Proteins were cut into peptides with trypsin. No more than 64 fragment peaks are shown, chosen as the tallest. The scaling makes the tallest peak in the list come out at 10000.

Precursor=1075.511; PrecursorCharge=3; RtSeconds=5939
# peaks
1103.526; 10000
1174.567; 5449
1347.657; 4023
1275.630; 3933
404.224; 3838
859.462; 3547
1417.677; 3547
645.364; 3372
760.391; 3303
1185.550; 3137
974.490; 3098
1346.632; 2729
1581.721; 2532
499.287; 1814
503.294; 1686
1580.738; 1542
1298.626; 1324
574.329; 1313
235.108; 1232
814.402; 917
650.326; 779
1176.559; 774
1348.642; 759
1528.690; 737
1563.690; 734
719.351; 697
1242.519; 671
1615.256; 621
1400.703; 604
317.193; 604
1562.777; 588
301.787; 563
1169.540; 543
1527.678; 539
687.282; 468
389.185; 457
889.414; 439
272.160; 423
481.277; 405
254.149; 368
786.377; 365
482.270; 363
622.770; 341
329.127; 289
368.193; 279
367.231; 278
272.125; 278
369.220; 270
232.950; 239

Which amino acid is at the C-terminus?
Arginine, symbol R.

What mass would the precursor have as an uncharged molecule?
The value is 3223.511 Da, the product of (m/z − 1.00728) and 3.

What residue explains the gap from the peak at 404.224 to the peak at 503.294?
Peak-to-peak difference 99.070; matches valine (V), residue mass 99.068.

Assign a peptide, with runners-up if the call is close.
1. LASINPTTEEEIC(+57.02)SVYAATAEDVDAAVSAAR: 0.99

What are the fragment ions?
317.193 is y3, 404.224 is y4, 503.294 is y5, 574.329 is y6, 645.364 is y7, 760.391 is y8, 859.462 is y9, 974.490 is y10, 1103.526 is y11, 1174.567 is y12, 1275.630 is y13, 1346.632 is y14, 1417.677 is y15, 1580.738 is y16, 272.160 is b3, 499.287 is b5, 1185.550 is b11, 1298.626 is b12, 254.149 is b3-H2O, 367.231 is b4-H2O, 481.277 is b5-H2O, 1527.678 is b14-H2O, 1528.690 is b14-NH3, 235.108 is YA internal, 687.282 is PTTEEE internal

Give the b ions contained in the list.
b3, b5, b11 and b12.

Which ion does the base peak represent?
You are looking at y11 at m/z 1103.526, which corresponds to the last 11 residues (EDVDAAVSAAR), charge 1+.